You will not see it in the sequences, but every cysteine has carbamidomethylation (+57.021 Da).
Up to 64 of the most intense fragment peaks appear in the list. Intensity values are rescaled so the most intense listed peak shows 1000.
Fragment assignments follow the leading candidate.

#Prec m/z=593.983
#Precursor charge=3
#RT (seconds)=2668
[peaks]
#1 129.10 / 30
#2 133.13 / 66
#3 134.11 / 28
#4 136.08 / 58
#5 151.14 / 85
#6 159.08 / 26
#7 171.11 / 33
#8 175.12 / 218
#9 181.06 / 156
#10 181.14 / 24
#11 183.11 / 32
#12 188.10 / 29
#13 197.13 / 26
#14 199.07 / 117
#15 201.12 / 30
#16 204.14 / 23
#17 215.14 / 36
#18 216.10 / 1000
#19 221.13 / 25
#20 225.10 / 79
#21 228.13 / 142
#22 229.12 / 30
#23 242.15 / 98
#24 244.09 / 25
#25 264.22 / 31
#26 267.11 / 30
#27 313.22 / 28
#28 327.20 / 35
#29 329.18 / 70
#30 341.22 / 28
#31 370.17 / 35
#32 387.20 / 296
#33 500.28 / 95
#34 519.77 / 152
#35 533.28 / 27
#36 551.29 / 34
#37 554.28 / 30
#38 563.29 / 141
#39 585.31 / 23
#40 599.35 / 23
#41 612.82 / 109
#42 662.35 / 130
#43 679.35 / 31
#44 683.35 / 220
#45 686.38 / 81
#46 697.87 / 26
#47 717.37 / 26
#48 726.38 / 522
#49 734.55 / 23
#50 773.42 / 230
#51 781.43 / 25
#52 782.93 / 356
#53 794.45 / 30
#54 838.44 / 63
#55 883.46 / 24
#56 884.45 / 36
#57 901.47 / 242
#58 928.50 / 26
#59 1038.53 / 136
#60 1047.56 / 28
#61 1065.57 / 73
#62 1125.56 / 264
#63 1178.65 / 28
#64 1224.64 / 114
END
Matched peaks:
m/z 171.11: internal IG
m/z 175.12: y1
m/z 188.10: a2
m/z 199.07: b2-17
m/z 216.10: b2
m/z 225.10: internal SH
m/z 228.13: internal GAV
m/z 242.15: internal QI
m/z 327.20: internal GAVV
m/z 329.18: b3
m/z 341.22: internal IGAV
m/z 370.17: y3-17
m/z 387.20: y3
m/z 500.28: y4
m/z 519.77: y9^2
m/z 554.28: y10-18^2
m/z 563.29: y10^2
m/z 599.35: y5
m/z 612.82: y11^2
m/z 662.35: y12^2
m/z 686.38: y6
m/z 697.87: y13^2
m/z 717.37: y14-18^2
m/z 726.38: y14^2
m/z 773.42: y7
m/z 782.93: y15^2
m/z 838.44: y16-17^2
m/z 883.46: y8-18
m/z 884.45: y8-17
m/z 901.47: y8
m/z 1038.53: y9
m/z 1125.56: y10
m/z 1224.64: y11
Proposed peptide: SQIGAVVSHQSSVIPDR
Assignment confidence: 99%
Modifications: none
Theoretical neutral mass: 1778.9275 Da
From protein: Pyridoxine-5'-phosphate oxidase (PNPO, Q9NVS9)
Location: 165-181
Neutral mass: 1778.927 Da
Residues whose order the peaks leave open: S1-Q2, P15-D16

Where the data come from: The sample derives from Homo sapiens. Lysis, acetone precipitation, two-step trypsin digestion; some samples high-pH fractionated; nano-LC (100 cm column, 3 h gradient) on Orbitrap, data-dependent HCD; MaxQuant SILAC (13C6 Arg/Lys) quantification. Experimental condition: strain: HCA2-hTert; material: primary fibroblasts; genotype: wild type; treatment: heavy SILAC labeling (13C6 Arg, 13C6 Lys); time: 4 days of labeling; medium: SILAC MEM with 15% dialyzed FBS; setting: confluent quiescent culture; fraction: 4. Ions fragmented via HCD.